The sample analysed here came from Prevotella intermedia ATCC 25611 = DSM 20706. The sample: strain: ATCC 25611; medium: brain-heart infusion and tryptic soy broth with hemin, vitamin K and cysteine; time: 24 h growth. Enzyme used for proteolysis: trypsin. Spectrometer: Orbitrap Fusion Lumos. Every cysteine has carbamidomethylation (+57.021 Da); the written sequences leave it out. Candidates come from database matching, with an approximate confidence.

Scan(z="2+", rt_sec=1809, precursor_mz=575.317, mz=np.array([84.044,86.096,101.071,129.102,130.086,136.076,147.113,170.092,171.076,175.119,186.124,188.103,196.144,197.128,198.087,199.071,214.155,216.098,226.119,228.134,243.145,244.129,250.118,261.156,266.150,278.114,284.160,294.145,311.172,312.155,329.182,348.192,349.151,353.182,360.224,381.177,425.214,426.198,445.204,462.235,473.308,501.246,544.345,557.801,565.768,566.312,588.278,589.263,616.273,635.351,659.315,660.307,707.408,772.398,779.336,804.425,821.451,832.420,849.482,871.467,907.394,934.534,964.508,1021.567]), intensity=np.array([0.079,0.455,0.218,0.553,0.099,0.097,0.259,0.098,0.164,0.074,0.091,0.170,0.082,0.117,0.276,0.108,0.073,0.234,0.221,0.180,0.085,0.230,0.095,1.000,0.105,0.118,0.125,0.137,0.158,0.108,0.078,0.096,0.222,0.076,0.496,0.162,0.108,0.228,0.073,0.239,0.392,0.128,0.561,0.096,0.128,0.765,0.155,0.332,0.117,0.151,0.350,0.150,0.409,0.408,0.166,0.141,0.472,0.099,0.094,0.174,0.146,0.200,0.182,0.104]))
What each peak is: y2 261.156; precursor-H2O²⁺ 566.312; y5 544.345; y1-H2O 129.102; y3 360.224; y7 821.451; imm(L/I) 86.096; y6 707.408; b7-H2O 772.398; y4 473.308; b6-H2O 659.315; b5-NH3 589.263; b2-H2O 198.087; y1 147.113; int INYA 462.235; b2 216.098; y2-NH3 244.129; b4-NH3 426.198; int NYA 349.151; a1 101.071; y8 934.534; int IN 228.134; b8-H2O 871.467; a2 188.103; b3-H2O 311.172; b5-H2O 588.278; y7-NH3 804.425; int NY 278.114; b4-H2O 425.214; b2-NH3 199.071; b3-NH3 312.155; y9 1021.567; y1-NH3 130.086; imm(Y) 136.076; int YAL 348.192; int NY-CO 250.118; y2-H2O 243.145; imm(Q-NH3) 84.044; b3 329.182
Peptide: QSINYALVNK (prob. 99%)
PTMs: none
Molecular formula: C51H84N14O16
Theoretical neutral mass: 1148.6190 Da
Intensity explained: 77%
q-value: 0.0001
Order not shown by the fragments: none
Probably co-isolated: QLQYDYYR, 2+, precursor 574.77. Ions: y1 175.119; y3 501.246; y4 616.273; y5 779.336; y6 907.394